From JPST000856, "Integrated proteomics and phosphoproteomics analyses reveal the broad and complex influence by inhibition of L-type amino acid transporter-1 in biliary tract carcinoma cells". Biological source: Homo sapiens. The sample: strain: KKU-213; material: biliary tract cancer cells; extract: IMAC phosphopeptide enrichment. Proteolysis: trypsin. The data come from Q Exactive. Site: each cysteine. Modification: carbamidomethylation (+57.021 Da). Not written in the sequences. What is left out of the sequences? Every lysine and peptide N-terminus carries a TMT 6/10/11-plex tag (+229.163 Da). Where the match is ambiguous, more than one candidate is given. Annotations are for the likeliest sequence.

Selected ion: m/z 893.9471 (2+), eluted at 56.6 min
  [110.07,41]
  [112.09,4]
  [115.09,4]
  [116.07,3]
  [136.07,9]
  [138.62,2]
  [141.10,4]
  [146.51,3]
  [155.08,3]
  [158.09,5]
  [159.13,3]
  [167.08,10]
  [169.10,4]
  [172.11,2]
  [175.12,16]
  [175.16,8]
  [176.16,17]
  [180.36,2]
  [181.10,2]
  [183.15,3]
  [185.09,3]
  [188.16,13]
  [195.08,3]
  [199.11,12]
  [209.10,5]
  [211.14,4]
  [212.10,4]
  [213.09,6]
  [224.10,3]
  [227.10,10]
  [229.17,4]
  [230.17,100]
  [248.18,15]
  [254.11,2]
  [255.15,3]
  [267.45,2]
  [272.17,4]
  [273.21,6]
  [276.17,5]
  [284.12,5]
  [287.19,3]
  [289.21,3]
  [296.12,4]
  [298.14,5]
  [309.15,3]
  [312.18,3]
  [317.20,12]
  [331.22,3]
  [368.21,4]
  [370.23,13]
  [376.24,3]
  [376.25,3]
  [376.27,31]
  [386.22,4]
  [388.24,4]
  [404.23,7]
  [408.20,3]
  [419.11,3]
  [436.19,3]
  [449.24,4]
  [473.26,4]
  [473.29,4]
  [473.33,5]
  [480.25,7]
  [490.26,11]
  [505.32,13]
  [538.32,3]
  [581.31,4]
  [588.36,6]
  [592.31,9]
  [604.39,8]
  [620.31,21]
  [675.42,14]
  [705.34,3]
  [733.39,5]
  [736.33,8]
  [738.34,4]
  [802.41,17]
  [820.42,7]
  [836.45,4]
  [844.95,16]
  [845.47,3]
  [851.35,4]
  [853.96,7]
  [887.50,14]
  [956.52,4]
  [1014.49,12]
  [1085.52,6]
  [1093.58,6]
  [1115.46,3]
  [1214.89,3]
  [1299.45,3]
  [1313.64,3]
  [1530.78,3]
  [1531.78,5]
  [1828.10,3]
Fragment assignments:
| m/z | ion |
|---|---|
| 230.17 | intact tag |
| 284.12 | internal-PDA |
| 289.21 | a1 |
| 317.20 | b1 |
| 376.24 | a2 |
| 376.27 | y1 |
| 386.22 | b2-18 |
| 404.23 | b2 |
| 473.26 | b3-18 |
| 505.32 | y2 |
| 592.31 | a4 |
| 604.39 | y3 |
| 620.31 | b4 |
| 675.42 | y4 |
| 733.39 | b5 |
| 802.41 | b6-98 |
| 844.95 | precursor-98^2 |
| 887.50 | y6 |
| 956.52 | y7-98 |
| 1014.49 | b8-98 |
| 1085.52 | b9-98 |
| 1313.64 | b11-98 |
Proposed peptides: {"SSSELS(+79.97)PDAVEK": 0.99}
Molecular formula: C67[13C]8H126N15[15N]2O30P
Monoisotopic mass: 1785.8803 Da
Precursor error: -0.4 ppm
Cleavages seen: 9 of 11
Organism: Homo sapiens
Measured neutral mass: 1785.880 Da
Termini: one end was not made by the enzyme
Residues the ladder does not order: S3-E4, P7-D8